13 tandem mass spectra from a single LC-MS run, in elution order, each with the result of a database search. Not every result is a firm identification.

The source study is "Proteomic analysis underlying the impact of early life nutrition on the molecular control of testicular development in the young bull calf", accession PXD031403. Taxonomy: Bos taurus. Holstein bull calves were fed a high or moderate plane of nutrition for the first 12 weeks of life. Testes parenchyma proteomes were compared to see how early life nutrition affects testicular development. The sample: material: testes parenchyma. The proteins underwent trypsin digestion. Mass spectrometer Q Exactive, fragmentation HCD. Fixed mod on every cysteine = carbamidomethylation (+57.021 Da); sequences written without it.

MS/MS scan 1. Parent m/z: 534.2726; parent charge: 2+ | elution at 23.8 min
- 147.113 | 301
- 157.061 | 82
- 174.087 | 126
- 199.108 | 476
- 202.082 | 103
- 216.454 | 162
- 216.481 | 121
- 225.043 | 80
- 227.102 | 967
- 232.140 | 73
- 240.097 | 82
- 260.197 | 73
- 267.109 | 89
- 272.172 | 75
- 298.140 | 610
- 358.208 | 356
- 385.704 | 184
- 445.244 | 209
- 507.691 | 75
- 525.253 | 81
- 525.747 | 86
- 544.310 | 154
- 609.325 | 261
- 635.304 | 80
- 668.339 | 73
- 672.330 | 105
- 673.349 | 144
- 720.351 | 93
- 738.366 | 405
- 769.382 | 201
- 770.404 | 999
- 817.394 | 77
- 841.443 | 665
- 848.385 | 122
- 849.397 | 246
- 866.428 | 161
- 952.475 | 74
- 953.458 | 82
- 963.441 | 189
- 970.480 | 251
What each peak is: 147.113 = y1, 358.208 = y3, 445.244 = y4, 544.310 = y5, 673.349 = y6, 770.404 = y7, 385.704 = y7++, 841.443 = y8, 970.480 = y9, 227.102 = b2, 298.140 = b3, 952.475 = y9-H2O, 953.458 = y9-NH3, 199.108 = a2
First choice: PEAPEVSPNK - 0.90
Modified residues: none | Chemical formula: C46H74N12O17 | Precursor neutral mass: 1066.531 Da

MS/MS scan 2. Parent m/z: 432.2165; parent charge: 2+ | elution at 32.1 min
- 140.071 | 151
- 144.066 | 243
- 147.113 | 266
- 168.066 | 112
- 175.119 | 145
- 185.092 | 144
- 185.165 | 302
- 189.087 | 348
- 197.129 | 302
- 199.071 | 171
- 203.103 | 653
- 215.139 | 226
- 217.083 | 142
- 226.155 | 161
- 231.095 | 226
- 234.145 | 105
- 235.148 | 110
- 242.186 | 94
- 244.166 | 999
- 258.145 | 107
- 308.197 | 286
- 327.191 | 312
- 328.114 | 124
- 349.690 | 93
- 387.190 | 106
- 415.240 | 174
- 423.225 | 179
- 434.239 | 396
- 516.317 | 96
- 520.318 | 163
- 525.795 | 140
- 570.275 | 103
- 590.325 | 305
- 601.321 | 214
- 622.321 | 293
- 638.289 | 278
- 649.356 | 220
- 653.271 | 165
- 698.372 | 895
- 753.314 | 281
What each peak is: -
First choice: no peptide assigned
Precursor neutral mass: 862.418 Da

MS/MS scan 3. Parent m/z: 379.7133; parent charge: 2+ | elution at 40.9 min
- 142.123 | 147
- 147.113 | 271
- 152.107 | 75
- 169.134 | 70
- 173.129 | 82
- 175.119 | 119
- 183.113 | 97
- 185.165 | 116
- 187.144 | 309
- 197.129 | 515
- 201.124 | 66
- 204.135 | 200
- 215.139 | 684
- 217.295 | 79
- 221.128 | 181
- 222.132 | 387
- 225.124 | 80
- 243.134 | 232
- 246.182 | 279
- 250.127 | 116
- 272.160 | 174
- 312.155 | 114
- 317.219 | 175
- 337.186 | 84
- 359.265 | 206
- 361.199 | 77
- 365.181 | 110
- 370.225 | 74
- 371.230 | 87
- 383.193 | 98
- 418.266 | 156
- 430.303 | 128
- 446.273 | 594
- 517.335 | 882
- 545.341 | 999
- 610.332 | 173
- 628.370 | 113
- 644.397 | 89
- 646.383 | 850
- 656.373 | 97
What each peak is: -
First choice: unknown
Precursor neutral mass: 757.412 Da

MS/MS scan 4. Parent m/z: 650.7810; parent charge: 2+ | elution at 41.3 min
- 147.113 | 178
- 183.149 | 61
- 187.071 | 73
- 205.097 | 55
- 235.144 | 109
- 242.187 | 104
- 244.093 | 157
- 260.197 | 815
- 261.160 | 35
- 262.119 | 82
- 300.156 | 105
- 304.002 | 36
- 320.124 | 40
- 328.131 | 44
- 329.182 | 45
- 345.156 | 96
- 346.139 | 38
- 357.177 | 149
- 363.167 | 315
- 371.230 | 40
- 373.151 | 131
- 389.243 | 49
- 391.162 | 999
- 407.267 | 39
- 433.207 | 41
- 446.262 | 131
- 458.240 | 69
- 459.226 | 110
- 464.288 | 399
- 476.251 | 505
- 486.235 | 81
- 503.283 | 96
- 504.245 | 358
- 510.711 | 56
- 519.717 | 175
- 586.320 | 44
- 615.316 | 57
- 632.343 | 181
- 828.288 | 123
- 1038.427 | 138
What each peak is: -
First choice: no confident match
Precursor neutral mass: 1299.547 Da

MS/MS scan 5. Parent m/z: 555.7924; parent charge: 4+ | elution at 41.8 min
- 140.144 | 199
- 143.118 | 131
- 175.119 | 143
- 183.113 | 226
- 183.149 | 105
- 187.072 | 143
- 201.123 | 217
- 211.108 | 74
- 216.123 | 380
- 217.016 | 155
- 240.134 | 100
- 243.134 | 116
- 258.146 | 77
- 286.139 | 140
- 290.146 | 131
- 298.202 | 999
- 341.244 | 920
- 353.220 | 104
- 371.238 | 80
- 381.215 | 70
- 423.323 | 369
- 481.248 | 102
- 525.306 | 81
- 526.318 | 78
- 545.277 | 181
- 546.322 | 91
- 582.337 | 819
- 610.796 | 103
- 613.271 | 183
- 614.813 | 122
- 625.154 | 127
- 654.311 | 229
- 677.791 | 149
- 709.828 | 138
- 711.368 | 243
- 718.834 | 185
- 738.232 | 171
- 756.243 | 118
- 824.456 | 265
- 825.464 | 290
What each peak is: -
First choice: no confident match
Precursor neutral mass: 2219.140 Da

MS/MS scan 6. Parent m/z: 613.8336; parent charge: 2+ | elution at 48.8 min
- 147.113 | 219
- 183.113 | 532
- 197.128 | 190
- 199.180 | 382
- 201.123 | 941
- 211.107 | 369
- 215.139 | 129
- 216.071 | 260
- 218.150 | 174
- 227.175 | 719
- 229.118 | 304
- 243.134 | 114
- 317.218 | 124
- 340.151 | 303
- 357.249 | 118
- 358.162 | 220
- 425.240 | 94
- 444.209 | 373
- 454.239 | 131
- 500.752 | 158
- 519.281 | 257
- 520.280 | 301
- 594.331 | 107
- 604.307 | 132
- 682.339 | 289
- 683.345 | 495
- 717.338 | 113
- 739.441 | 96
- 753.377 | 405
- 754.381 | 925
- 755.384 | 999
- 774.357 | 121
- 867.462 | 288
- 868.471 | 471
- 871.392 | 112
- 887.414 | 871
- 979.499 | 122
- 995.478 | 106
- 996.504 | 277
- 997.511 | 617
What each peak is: -
First choice: unidentified
Precursor neutral mass: 1225.653 Da
Several fragments fit a peptide of similar m/z: EVEIAYSDVAK [z=2] - 147.113 = y1, 218.150 = y2, 229.118 = b2, 317.218 = y3, 358.162 = b3, 519.281 = y5, 682.339 = y6, 753.377 = y7

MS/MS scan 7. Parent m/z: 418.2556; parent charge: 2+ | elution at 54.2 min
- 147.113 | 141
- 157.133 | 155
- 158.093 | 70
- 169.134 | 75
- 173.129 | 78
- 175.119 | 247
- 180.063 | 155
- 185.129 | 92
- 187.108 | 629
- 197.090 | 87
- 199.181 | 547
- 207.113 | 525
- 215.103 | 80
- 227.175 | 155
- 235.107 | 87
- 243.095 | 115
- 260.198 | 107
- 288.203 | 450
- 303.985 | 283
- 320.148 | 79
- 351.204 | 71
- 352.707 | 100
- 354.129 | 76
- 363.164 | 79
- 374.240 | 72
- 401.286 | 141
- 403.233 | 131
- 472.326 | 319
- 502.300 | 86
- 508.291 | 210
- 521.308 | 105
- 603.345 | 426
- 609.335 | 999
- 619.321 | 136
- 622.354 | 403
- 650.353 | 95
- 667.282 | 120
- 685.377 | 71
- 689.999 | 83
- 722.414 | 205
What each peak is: 175.119 = y1, 508.291 = y4, 609.335 = y5, 722.414 = y6, 227.175 = b2, 158.093 = y1-NH3, 352.707 = y6-H2O++, 199.181 = a2
First choice: LLTGLYR - 0.70; else none of these - 0.30
Precursor neutral mass: 834.497 Da

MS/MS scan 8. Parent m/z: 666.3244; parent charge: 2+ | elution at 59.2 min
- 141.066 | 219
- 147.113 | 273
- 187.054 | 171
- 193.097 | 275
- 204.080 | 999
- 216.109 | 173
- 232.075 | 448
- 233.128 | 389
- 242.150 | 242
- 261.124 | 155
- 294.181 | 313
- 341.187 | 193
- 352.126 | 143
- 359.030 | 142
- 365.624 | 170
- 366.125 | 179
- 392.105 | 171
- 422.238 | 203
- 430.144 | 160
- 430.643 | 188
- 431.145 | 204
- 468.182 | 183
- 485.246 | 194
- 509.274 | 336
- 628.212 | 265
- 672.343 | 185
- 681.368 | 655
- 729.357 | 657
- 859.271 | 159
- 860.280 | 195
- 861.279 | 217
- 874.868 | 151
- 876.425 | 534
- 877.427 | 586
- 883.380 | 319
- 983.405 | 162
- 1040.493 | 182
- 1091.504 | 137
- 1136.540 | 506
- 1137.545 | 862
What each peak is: -
First choice: no reliable match
Precursor neutral mass: 1330.634 Da
Several fragments fit a peptide of similar m/z: CACSNHEPYFGYSGAFK [z=3] - 147.113 = y1, 232.075 = b2, 294.181 = y2, 392.105 = b3, 422.238 = y4, 509.274 = y5, 729.357 = y7, 876.425 = y8, 1136.540 = y10

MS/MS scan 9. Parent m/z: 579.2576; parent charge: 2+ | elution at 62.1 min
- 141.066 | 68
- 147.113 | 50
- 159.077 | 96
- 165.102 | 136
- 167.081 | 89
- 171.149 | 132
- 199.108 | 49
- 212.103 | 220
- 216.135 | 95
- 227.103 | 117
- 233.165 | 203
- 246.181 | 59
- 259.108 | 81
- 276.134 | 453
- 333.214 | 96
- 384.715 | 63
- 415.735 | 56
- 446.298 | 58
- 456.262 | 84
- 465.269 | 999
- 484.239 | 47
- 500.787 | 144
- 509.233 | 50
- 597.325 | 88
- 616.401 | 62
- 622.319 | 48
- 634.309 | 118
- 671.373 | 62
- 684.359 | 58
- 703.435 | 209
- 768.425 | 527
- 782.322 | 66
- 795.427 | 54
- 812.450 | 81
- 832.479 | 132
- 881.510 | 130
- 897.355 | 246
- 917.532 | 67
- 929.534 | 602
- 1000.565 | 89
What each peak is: -
First choice: no reliable match
Precursor neutral mass: 1156.501 Da

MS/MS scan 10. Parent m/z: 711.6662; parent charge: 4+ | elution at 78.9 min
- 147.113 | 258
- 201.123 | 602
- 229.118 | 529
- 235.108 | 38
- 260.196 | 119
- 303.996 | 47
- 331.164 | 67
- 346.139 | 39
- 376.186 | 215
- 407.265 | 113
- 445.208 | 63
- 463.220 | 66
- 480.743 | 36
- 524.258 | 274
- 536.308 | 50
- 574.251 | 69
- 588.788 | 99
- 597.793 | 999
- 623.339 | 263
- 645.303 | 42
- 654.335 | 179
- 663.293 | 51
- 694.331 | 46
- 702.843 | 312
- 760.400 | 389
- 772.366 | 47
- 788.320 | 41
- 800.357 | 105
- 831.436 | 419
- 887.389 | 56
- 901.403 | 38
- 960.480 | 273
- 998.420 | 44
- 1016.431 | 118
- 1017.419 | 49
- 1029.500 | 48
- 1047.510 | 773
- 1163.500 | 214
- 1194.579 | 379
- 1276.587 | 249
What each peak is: -
First choice: no reliable match
Precursor neutral mass: 2842.636 Da

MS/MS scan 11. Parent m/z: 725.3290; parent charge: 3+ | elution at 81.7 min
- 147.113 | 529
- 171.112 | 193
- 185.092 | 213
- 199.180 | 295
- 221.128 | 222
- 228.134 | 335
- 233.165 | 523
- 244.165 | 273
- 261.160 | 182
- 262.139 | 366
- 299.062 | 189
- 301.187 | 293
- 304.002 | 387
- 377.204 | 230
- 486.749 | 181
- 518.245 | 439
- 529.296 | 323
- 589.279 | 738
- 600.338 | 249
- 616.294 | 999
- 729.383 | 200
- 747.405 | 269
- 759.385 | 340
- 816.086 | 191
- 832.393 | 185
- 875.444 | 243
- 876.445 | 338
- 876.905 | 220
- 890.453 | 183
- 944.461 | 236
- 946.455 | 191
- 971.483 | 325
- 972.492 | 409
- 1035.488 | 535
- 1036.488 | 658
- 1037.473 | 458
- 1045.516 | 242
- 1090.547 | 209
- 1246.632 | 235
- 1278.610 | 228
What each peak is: -
First choice: unidentified
Precursor neutral mass: 2172.965 Da

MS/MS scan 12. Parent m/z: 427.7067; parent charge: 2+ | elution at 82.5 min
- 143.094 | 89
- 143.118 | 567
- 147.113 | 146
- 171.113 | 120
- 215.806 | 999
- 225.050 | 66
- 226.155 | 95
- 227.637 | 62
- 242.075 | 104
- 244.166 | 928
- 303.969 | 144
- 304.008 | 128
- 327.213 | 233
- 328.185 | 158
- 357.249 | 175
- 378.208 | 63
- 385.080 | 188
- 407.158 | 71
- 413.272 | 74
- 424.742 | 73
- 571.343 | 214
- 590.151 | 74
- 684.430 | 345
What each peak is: -
First choice: no peptide assigned
Precursor neutral mass: 853.399 Da

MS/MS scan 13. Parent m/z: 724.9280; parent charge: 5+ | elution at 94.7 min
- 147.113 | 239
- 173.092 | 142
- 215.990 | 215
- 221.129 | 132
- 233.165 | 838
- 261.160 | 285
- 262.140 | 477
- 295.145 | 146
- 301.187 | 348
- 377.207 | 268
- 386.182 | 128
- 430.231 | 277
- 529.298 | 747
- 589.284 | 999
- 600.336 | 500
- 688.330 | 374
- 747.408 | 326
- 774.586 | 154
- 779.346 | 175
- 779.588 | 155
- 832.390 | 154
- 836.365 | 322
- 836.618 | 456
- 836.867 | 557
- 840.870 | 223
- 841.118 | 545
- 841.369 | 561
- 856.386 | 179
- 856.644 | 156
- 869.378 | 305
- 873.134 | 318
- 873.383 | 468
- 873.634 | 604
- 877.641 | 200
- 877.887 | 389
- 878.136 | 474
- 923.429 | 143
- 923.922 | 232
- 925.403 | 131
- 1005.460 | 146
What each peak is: -
First choice: no peptide assigned
Precursor neutral mass: 3619.604 Da